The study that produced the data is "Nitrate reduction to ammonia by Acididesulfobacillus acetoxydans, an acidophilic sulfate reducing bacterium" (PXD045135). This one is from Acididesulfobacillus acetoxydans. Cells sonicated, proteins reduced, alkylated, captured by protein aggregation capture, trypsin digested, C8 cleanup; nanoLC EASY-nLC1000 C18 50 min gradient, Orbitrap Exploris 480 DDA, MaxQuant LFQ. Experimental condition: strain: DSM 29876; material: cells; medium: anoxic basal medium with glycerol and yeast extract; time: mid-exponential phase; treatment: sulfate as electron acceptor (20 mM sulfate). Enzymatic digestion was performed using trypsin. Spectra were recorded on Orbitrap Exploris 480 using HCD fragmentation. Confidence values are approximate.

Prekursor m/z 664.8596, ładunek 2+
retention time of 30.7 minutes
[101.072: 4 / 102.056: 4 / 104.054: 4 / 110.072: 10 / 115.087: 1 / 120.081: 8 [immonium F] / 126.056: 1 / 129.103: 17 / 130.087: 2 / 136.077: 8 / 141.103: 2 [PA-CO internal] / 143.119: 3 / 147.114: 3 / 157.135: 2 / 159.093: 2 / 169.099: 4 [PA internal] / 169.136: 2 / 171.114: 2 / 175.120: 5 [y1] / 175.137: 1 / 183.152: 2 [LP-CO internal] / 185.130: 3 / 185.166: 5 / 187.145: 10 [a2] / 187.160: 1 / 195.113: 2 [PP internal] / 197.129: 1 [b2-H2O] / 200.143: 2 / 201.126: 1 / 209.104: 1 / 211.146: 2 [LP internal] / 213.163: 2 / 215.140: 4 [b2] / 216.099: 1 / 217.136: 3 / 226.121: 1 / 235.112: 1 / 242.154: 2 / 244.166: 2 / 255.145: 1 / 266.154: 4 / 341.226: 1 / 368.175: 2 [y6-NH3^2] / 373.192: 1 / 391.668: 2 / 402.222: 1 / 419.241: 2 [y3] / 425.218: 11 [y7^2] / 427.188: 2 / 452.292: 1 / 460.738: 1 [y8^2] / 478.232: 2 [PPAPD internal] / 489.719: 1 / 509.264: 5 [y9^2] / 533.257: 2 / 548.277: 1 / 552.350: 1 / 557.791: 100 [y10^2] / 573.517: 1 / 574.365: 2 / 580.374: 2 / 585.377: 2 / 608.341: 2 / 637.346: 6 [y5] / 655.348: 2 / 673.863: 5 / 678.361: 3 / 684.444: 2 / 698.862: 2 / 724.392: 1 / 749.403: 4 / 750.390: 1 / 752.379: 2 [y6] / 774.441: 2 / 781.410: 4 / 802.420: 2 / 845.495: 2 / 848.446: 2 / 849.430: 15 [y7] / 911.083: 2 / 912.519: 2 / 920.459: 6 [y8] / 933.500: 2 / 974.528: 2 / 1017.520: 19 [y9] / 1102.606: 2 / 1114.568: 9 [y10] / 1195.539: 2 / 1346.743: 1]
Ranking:
1. TLPPAPDFAPFR: high, 99%
Modified residues: none; Chemical formula: C64H93N15O16; Precursor error: +9.2 ppm; Explained intensity: 57%; Cleavages seen: 8 of 11; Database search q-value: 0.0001; Organism: Acididesulfobacillus acetoxydans; Measured neutral mass: 1327.705 Da; Order not fixed by the main ion series: T1-L2, F8-A9, P10-F11